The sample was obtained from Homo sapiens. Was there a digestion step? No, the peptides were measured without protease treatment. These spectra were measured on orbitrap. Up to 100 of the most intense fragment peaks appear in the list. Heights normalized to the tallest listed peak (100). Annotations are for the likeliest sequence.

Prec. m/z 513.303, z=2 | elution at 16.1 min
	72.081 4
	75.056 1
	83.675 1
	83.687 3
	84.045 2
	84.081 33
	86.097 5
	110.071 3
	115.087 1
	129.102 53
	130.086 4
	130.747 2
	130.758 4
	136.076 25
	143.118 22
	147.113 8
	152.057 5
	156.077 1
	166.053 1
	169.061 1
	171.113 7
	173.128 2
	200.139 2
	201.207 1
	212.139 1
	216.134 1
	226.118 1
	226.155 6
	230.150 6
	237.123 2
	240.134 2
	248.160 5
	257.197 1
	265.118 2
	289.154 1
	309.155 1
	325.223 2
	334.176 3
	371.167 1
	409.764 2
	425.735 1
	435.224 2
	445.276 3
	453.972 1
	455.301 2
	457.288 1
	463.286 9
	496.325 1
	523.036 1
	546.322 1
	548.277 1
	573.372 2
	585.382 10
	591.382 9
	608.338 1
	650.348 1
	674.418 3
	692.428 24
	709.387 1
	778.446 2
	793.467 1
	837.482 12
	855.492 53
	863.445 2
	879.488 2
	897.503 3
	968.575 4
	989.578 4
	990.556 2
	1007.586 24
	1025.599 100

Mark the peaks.
y1 +K = 147.113; y2 +T = 248.160; y4 +SK = 463.286; y5 +K = 591.382; y6 +T = 692.428; y7 +Y = 855.492; y8 +L = 968.575; b2 +GL = 171.113; b3 +Y = 334.176; b4 +T = 435.224; b6 +KS = 650.348; b7 +K = 778.446; b8 +T = 879.488; y1-H2O = 129.102; y1-NH3 = 130.086; y2-H2O = 230.150; y4-H2O = 445.276; y5-H2O = 573.372; y6-H2O = 674.418; y7-H2O = 837.482; a2 = 143.118; precursor = 1025.599; int(KS) = 216.134; int(YT-CO) = 237.123; int(YT) = 265.118; imm K-NH3 = 84.081; imm L/I = 86.097; imm Y = 136.076

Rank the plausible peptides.
GLYTKSKTK - 99%

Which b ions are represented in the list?
b2, b3, b4, b6, b7 and b8.

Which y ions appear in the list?
y1, y2, y4, y5, y6, y7 and y8.

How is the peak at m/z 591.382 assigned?
The signal at m/z 591.382 is annotated y5: the last 5 residues (KSKTK), charge 1+.